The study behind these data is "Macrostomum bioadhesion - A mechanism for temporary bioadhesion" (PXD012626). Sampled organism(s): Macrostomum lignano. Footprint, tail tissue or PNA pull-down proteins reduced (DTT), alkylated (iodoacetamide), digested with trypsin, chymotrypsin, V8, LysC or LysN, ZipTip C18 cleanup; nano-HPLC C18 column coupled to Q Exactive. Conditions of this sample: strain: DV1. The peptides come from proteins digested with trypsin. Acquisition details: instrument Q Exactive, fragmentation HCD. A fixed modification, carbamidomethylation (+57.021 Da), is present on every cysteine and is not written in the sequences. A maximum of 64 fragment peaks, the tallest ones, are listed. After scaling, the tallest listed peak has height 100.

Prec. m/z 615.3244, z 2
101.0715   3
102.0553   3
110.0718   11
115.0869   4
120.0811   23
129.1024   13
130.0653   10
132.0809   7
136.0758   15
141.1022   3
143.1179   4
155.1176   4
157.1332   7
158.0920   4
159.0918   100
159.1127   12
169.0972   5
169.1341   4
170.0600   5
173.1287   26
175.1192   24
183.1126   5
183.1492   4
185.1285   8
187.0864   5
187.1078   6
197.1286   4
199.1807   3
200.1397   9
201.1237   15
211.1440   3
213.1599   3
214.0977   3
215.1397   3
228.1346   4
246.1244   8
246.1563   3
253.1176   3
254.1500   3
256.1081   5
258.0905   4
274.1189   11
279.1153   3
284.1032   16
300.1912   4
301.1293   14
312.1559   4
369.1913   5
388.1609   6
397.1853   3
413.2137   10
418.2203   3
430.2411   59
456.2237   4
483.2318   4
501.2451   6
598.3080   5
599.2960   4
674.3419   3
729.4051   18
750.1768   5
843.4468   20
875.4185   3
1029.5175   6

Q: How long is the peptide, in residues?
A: It contains 10 residues.

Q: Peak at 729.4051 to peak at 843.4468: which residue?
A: It works out to 114.0417, which fits asparagine (N) (residue mass 114.0429).

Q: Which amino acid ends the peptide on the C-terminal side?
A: Residue: arginine (R).

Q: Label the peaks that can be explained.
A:
159.0918,Imm-W
430.2411,y4
173.1287,a2
175.1192,y1
843.4468,y7
729.4051,y6
201.1237,b2
301.1293,WN internal
274.1189,SW internal
413.2137,y4-NH3
200.1397,NI-CO internal
246.1244,SW-CO internal
501.2451,b4
1029.5175,y8
388.1609,SWN internal
183.1126,b2-H2O
256.1081,SW-H2O internal
369.1913,b3-H2O
169.0972,PA internal
598.3080,y5-H2O
228.1346,NI internal
483.2318,b4-H2O
599.2960,y5-NH3
158.0920,y1-NH3
141.1022,PA-CO internal

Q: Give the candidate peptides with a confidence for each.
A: LSWNIWPASR
Assignment confidence: 99%